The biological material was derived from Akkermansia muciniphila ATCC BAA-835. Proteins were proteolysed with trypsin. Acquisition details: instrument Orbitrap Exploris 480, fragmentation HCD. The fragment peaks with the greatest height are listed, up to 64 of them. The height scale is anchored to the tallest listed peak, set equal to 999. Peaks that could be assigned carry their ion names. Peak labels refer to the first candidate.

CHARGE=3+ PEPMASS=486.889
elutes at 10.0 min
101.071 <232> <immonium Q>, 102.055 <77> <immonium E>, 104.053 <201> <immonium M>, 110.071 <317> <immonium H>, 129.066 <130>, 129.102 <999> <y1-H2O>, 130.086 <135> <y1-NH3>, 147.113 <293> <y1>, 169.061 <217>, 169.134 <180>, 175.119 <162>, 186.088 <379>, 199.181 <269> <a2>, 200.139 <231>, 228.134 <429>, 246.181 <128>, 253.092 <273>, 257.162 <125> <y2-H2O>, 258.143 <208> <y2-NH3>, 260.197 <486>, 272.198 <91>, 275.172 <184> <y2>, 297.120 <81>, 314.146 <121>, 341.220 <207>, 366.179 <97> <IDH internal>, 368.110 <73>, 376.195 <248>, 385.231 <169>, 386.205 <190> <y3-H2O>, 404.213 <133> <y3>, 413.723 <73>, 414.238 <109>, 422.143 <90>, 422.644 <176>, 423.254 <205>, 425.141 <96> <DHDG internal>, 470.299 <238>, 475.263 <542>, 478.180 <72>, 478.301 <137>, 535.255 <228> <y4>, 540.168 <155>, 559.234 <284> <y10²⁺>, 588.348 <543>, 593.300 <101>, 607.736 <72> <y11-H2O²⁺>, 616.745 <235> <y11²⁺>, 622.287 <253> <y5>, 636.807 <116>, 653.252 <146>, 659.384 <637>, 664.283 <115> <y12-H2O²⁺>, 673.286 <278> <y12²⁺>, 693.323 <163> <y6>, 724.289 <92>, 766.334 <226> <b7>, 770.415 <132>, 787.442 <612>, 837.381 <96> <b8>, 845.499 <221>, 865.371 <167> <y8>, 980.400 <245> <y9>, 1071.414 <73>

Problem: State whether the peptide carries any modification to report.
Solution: No, there is none to report.

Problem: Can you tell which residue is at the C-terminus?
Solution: Residue: lysine (K).

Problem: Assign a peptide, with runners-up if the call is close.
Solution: IIDHDGDASMEQK - 0.99

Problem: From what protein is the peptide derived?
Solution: Sulfate adenylyltransferase subunit 2 (cysD, B2URN8), residues 285 to 297.